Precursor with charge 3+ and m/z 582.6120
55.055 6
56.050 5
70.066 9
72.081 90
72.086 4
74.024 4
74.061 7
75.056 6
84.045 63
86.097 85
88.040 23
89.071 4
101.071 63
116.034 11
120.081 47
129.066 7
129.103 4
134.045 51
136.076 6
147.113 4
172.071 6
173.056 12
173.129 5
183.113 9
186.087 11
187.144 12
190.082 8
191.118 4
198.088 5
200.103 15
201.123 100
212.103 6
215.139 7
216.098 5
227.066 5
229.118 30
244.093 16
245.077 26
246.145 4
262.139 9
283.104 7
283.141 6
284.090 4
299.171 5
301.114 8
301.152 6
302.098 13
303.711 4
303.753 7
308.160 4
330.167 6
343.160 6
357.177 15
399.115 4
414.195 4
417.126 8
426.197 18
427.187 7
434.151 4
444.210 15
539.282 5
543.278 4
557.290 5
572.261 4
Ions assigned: y1 +D (134.045), y4 +DGQ (434.151), b2 +DI (229.118), b3 +Q (357.177), b4 +S (444.210), b5 +L (557.290), y1-H2O (116.034), y2-H2O (244.093), y2-NH3 (245.077), y3-H2O (301.114), y3-NH3 (302.098), y4-NH3 (417.126), b4-H2O (426.197), b5-H2O (539.282), a1 (88.040), a2 (201.123), internal DG (173.056), internal GQ (186.087), internal TI-CO (187.144), internal QS-H2O (198.088), internal AQ (200.103), internal TI (215.139), internal QS (216.098), internal AQT-H2O (283.141), internal QVA (299.171), internal AQT (301.152), internal TID (330.167), internal DQV (343.160), immonium V (72.081), immonium T (74.061), immonium Q-NH3 (84.045), immonium L/I (86.097), immonium Q (101.071)
Rank 1: DIQSLDQVAQTIDGQD
Probability: 90%
Modifications: none
Formula: C71H116N20O31
Theoretical neutral mass: 1744.8115 Da
Mass error: +1.5 ppm
Backbone bonds with an ion: 6 of 15
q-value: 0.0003
Protein: DNA-directed RNA polymerase subunit beta' (rpoC, A0A3F3H2A3)
Residues: 1202-1217
Species: Fructobacillus tropaeoli
Neutral mass: 1744.814 Da
Order not fixed by the main ion series: D1-I2, D6-I12, D13-Q15

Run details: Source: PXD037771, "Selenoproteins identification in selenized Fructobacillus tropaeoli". Source species: Fructobacillus tropaeoli. The sample: strain: CRL 2034; material: cell-free extract; medium: MRSf; time: 24 h growth; extract: size-exclusion chromatography selenium peak fraction, trypsin digest. Digest: trypsin. Fragmentation by HCD; spectra measured on Q Exactive HF.